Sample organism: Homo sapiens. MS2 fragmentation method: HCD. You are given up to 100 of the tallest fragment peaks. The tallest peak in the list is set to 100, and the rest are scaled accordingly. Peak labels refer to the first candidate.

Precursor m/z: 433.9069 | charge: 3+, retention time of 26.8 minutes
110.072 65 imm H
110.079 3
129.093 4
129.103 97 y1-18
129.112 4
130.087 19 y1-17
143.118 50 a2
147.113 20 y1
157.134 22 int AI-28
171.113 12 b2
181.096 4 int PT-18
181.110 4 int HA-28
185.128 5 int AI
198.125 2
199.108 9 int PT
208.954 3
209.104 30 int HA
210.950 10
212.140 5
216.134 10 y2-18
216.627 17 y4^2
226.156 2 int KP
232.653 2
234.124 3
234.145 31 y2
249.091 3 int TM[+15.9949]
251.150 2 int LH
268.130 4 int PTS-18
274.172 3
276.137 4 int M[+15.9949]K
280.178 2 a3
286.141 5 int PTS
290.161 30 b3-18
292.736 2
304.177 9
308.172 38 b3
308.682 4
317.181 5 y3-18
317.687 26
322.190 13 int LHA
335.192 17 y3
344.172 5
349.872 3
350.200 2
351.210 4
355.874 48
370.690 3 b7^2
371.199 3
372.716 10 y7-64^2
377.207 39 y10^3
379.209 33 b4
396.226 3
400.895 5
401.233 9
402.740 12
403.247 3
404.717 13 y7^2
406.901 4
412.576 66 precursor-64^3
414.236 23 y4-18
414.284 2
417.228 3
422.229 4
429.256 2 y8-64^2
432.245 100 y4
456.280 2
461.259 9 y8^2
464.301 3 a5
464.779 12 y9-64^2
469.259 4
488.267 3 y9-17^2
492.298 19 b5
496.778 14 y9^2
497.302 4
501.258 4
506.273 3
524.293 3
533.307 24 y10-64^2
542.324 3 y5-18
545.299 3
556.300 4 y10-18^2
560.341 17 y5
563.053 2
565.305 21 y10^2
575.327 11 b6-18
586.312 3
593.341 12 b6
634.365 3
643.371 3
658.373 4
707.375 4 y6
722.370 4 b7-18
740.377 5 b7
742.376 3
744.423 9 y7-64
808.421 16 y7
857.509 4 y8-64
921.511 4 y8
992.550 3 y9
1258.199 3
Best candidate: GLHAITM[+15.9949]KPTSK (confidence 0.99)
Molecular formula: C56H98N16O17S
Precursor error: -2.1 ppm
Order not shown by the fragments: G1-L2